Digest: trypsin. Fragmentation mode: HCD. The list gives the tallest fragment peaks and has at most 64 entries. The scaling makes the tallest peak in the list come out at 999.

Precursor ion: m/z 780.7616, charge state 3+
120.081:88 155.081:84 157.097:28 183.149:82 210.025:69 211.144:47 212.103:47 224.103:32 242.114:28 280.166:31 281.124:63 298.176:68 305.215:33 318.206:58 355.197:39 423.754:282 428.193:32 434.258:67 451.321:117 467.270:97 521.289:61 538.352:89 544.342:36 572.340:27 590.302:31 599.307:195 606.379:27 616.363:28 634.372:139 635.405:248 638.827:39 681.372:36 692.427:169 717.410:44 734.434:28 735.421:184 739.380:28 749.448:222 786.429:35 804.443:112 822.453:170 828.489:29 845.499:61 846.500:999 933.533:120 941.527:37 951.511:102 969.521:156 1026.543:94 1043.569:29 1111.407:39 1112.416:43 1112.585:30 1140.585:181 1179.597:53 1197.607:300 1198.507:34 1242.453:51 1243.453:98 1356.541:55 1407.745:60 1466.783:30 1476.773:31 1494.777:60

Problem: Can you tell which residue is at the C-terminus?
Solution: K = lysine.

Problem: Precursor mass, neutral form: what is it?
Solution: 2339.263 Da [(m/z − 1.00728) × 3].

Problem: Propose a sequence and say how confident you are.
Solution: [+304.2071]-ESLTSFGNGPLSPGGPSK[+304.2071], 99%

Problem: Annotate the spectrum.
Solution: 451.321: y1 | 538.352: y2 | 635.405: y3 | 318.206: y3^2+ | 692.427: y4 | 749.448: y5 | 846.500: y6 | 423.754: y6^2+ | 933.533: y7 | 467.270: y7^2+ | 572.340: y9^2+ | 434.258: b1 | 521.289: b2 | 634.372: b3 | 735.421: b4 | 822.453: b5 | 969.521: b6 | 1026.543: b7 | 1140.585: b8 | 1197.607: b9 | 1407.745: b11 | 1494.777: b12 | 828.489: y6-H2O | 616.363: b3-H2O | 717.410: b4-H2O | 804.443: b5-H2O | 951.511: b6-H2O | 1179.597: b9-H2O | 1476.773: b12-H2O | 606.379: a3 | 941.527: a6 | 1112.585: a8 | 1466.783: a12 | 155.081: internal GP | 183.149: internal PL-CO | 211.144: internal PL | 212.103: internal PGG | 224.103: internal SPG-H2O | 242.114: internal SPG | 280.166: internal PLS-H2O | 298.176: internal PLS | 355.197: internal GPLS | 120.081: imm. F | 305.215: intact tag

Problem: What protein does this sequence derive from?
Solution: Inositol 1,4,5-trisphosphate-gated calcium channel ITPR1 (Itpr1, P11881), residues 1754 to 1771.

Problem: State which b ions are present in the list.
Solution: b1, b2, b3, b4, b5, b6, b7, b8, b9, b11 and b12.